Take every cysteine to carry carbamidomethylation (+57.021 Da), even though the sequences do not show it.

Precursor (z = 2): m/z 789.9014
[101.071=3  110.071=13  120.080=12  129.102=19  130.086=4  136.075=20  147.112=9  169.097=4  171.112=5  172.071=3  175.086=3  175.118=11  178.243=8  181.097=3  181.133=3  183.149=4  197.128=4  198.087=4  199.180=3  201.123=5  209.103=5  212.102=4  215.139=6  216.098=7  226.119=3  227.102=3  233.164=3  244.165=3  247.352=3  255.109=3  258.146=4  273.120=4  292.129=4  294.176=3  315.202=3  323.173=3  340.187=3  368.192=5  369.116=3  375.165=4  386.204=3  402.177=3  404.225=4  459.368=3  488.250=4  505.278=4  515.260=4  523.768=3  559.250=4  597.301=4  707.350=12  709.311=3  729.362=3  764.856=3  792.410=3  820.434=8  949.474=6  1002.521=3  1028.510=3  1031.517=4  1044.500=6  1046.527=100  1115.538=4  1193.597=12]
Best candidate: LGNTFPEITAMQTR, 99%
Elemental formula: C68H111N19O22S
Precursor mass error: +0.7 ppm
Peaks accounted for:
[101.071=3 [imm(Q)]  110.071=13 [none]  120.080=12 [imm(F)]  129.102=19 [none]  130.086=4 [none]  136.075=20 [none]  147.112=9 [none]  169.097=4 [none]  171.112=5 [b2]  172.071=3 [internal GN]  175.086=3 [none]  175.118=11 [y1]  178.243=8 [none]  181.097=3 [none]  181.133=3 [none]  183.149=4 [none]  197.128=4 [internal IT-H2O]  198.087=4 [internal NT-H2O]  199.180=3 [none]  201.123=5 [none]  209.103=5 [none]  212.102=4 [none]  215.139=6 [internal IT]  216.098=7 [internal NT]  226.119=3 [none]  227.102=3 [internal PE]  233.164=3 [none]  244.165=3 [none]  247.352=3 [none]  255.109=3 [internal GNT-H2O]  258.146=4 [none]  273.120=4 [internal GNT]  292.129=4 [none]  294.176=3 [none]  315.202=3 [none]  323.173=3 [none]  340.187=3 [internal PEI]  368.192=5 [b4-H2O]  369.116=3 [none]  375.165=4 [none]  386.204=3 [b4]  402.177=3 [none]  404.225=4 [y3]  459.368=3 [none]  488.250=4 [none]  505.278=4 [none]  515.260=4 [b5-H2O]  523.768=3 [y9^2]  559.250=4 [none]  597.301=4 [y10^2]  707.350=12 [y6]  709.311=3 [none]  729.362=3 [none]  764.856=3 [none]  792.410=3 [none]  820.434=8 [y7]  949.474=6 [y8]  1002.521=3 [none]  1028.510=3 [y9-H2O]  1031.517=4 [none]  1044.500=6 [none]  1046.527=100 [y9]  1115.538=4 [none]  1193.597=12 [y10]]

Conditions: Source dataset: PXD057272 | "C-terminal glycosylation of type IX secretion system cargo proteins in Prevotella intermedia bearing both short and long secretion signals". Taxon: Prevotella intermedia ATCC 25611 = DSM 20706. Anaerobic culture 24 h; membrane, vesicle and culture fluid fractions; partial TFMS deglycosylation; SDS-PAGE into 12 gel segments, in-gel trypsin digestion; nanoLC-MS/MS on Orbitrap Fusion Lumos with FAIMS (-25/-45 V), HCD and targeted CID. Experimental condition: strain: ATCC 25611; medium: brain-heart infusion and tryptic soy broth with hemin, vitamin K and cysteine; time: 24 h growth. Enzyme used for proteolysis: trypsin. Measurements were performed with Orbitrap Fusion Lumos as the instrument.